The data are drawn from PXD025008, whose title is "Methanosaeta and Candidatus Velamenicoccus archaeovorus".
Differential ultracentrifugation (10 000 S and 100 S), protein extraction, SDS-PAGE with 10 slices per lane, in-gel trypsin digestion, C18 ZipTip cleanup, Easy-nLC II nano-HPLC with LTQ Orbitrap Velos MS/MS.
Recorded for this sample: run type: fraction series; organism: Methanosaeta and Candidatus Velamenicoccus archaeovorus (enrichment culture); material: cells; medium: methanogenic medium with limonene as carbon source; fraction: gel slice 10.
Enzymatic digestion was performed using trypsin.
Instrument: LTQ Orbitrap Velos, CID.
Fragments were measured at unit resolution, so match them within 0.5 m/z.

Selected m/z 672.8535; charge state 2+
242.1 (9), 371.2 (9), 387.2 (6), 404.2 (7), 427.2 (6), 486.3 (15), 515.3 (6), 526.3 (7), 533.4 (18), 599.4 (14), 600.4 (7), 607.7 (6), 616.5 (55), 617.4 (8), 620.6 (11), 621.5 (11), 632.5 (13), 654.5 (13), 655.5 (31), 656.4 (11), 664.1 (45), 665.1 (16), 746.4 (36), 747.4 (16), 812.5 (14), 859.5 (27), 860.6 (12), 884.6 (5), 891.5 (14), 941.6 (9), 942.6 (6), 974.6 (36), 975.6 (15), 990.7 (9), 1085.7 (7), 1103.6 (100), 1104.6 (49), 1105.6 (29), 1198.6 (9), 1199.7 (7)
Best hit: LKEDINVEQEK
Probability correct: 99%
Other contenders: none
Mods: none | Formula: C57H97N15O22 | Calculated monoisotopic mass: 1343.6933 Da | Precursor mass error: -0.6 ppm | Matched intensity: 77% | Backbone bonds with an ion: 9 of 10 | Neutral mass: 1343.692 Da
Peak labels:
- 242.1: b2
- 371.2: b3
- 387.2: y3-17
- 404.2: y3
- 486.3: b4
- 515.3: y4-18
- 526.3: b9-18^2+
- 533.4: y4
- 599.4: b5
- 600.4: b5 13C
- 616.5: y10^2+
- 632.5: y5
- 664.1: precursor-18^2+
- 746.4: y6
- 747.4: y6 13C
- 812.5: b7
- 859.5: y7
- 860.6: y7 13C
- 941.6: b8
- 942.6: b8 13C
- 974.6: y8
- 975.6: y8 13C
- 1085.7: y9-18
- 1103.6: y9
- 1104.6: y9 13C
- 1198.6: b10
- 1199.7: b10 13C